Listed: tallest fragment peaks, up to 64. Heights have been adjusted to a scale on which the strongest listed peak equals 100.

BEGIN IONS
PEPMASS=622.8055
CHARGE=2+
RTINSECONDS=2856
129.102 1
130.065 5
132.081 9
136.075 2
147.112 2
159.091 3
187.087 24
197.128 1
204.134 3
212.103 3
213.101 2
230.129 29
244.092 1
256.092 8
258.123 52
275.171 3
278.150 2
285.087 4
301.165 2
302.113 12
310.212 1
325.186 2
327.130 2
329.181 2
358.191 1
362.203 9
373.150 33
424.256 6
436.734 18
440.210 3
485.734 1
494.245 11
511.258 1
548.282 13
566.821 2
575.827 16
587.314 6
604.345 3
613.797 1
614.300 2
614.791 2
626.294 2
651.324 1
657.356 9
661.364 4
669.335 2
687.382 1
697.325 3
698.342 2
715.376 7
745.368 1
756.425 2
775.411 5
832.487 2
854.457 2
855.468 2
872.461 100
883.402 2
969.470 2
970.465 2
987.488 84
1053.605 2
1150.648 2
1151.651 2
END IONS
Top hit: AWDPNIWSAGK
P(correct): 0.99
Mods: none
Molecular formula: C58H81N15O16
Precursor mass error: -1.7 ppm
Intensity explained: 75%
Protein's organism: Homo sapiens
Neutral mass: 1243.596 Da
Residues the ladder does not order: A1-W2
Fragment matches:
y1	147.11
y2	204.13
y3	275.17
y4	362.20
y5	548.28
y6	661.36
y7	775.41
y8	872.46
y8(2+)	436.73
y9	987.49
y9(2+)	494.25
b2	258.12
b3	373.15
b6	697.33
b7	883.40
y1-H2O	129.10
y8-H2O	854.46
y9-H2O	969.47
y9-NH3	970.47
y9-NH3(2+)	485.73
a2	230.13
a6	669.34
precursor-H2O(2+)	613.80
int. PN	212.10
int. WD	302.11
int. PNI	325.19
int. DPN	327.13
int. DPNI	440.21
immonium W	159.09
precursor-H2O(2+) iso1	614.30

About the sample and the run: Material from Homo sapiens was analysed. Fragmented by HCD.